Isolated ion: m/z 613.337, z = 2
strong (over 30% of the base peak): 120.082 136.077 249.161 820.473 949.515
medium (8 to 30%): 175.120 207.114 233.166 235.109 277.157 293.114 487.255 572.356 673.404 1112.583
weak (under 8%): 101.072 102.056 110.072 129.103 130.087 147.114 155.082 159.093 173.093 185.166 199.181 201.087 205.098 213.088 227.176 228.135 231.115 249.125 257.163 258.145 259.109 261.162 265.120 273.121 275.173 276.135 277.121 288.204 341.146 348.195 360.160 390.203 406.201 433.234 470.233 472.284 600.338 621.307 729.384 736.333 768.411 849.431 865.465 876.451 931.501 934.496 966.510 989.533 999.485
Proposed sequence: LYEFTGNLLR [99%]
Modifications: none
Calculated monoisotopic mass: 1224.6503 Da
Matched intensity: 69%
Backbone bonds with an ion: 7 of 9
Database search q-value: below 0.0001
Protein: Eukaryotic translation initiation factor 3 subunit B (PRT1, Q5AGV4)
Protein positions: 626-635
Taxon: Candida albicans
Measured neutral mass: 1224.659 Da
Fragment annotation: 136.077 -> immonium Y, 249.161 -> a2, 949.515 -> y8, 120.082 -> immonium F, 820.473 -> y7, 673.404 -> y6, 277.157 -> b2, 572.356 -> y5, 175.120 -> y1, 293.114 -> int(YE), 1112.583 -> y9, 199.181 -> int(LL-CO), 265.120 -> int(YE-CO), 249.125 -> int(FT), 931.501 -> y8-H2O, 102.056 -> immonium E, 406.201 -> b3, 231.115 -> int(FT-H2O), 288.204 -> y2, 227.176 -> int(LL), 277.121 -> int(EF), 228.135 -> int(NL), 273.121 -> int(TGN), 259.109 -> int(EF-H2O)
Likely also present: AYLFELPDQK (2+, m/z 612.32): 147.114 -> y1, 235.109 -> b2, 275.173 -> y2, 348.195 -> b3, 390.203 -> y3, 487.255 -> y4, 600.338 -> y5, 729.384 -> y6, 876.451 -> y7, 989.533 -> y8

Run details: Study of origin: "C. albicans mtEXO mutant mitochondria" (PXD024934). Sample from Candida albicans. Conditions of this sample: material: isolated mitochondria; extract: FASP trypsin digest. The protease used was trypsin. Instrument = LTQ Orbitrap Elite; fragmentation = HCD.